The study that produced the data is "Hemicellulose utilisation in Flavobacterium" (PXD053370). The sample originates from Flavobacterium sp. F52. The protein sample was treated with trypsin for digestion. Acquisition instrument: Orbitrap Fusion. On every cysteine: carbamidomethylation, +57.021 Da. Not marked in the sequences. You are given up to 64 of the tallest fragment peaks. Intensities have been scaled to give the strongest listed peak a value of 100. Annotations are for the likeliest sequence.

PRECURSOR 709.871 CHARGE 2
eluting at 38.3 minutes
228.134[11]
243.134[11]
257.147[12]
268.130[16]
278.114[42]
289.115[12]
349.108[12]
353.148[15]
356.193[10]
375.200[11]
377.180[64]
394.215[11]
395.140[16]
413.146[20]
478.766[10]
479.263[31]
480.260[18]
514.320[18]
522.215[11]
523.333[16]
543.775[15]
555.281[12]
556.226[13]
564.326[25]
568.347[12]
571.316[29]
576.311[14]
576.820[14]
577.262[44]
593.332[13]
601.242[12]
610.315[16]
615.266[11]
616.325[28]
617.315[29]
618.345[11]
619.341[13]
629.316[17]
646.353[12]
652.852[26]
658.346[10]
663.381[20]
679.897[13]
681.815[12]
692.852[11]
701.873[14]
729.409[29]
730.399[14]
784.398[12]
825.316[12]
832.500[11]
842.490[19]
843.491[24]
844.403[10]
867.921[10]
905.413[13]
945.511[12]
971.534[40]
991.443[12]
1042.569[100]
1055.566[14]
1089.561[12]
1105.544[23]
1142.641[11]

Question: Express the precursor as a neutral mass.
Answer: Take the m/z, subtract 1.00728, multiply what remains by 2, and you get 1417.727 Da.

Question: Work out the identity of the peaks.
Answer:
y4	479.263
y5 +H	616.325
y6 +I	729.409
y7 +L	842.490
y8 +E	971.534
y9 +A	1042.569
y10^2+ +V	571.316
y11^2+ +Y	652.852
b2 +NY	278.114
b3 +V	377.180
b5 +AE	577.262

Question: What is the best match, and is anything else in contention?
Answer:
1) NYVAELIHFGQK | 99%